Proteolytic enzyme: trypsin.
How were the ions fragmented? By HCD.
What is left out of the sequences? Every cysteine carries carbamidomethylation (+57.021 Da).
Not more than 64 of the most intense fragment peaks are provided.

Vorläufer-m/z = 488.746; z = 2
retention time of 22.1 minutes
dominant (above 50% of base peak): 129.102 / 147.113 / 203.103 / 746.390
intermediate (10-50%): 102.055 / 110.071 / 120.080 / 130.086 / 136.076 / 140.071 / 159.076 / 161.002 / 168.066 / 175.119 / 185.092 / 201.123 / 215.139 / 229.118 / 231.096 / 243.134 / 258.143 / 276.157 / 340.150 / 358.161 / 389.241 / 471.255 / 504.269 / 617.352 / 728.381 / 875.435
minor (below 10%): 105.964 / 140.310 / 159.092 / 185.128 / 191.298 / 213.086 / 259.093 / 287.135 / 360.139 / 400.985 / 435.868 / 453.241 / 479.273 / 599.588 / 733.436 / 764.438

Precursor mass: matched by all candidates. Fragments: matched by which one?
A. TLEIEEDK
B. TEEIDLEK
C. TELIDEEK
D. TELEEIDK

B
Matched ions (b and y): 3 for A, 9 for B, 5 for C and 5 for D.

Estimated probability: 99%
Peak assignments:
ion	m/z
immonium E	102.055
y1-H2O	129.102
y1-NH3	130.086
y1	147.113
ID-CO internal	201.123
a2	203.103
b2-H2O	213.086
EI-CO internal	215.139
ID internal	229.118
b2	231.096
EI internal	243.134
y2-H2O	258.143
EE internal	259.093
y2	276.157
EID-H2O internal	340.150
EID internal	358.161
b3	360.139
y3	389.241
y4	504.269
y5	617.352
y6-H2O	728.381
y6	746.390
y7	875.435